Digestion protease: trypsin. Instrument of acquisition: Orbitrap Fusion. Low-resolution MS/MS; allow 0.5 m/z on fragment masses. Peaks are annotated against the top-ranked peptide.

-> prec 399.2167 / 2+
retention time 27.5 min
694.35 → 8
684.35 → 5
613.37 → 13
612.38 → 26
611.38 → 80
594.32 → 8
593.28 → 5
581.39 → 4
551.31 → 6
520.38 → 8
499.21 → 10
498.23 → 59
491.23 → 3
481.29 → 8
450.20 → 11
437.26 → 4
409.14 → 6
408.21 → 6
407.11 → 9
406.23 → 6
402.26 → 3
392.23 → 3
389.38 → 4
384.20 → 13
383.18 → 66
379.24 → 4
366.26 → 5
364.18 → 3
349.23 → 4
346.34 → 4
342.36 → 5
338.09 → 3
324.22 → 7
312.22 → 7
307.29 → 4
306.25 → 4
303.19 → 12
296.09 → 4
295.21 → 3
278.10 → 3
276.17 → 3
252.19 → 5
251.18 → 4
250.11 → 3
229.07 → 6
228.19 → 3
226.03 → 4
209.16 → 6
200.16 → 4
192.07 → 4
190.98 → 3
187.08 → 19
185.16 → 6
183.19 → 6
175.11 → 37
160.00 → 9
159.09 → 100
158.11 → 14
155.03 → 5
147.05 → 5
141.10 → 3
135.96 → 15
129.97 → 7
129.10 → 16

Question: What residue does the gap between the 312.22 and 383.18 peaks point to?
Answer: The gap equals 70.96 and corresponds to alanine (A), which has a residue mass of 71.04.

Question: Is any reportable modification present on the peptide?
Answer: Negative.

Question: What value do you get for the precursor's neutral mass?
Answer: From (m/z − 1.00728) × 2 we get 796.419 Da.

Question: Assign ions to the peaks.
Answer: 159.09 a2 | 611.38 y5 | 383.18 y3 | 498.23 y4 | 175.11 y1 | 612.38 y5 isotope | 187.08 b2 | 158.11 y1-NH3 | 384.20 y3 isotope | 499.21 y4 isotope | 594.32 y5-NH3 | 312.22 y2 | 593.28 y5-H2O

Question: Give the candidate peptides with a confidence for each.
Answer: SVLDAHR - 0.99

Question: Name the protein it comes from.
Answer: Radical SAM superfamily protein (At2g39670, F4IVY6), residues 235 to 241.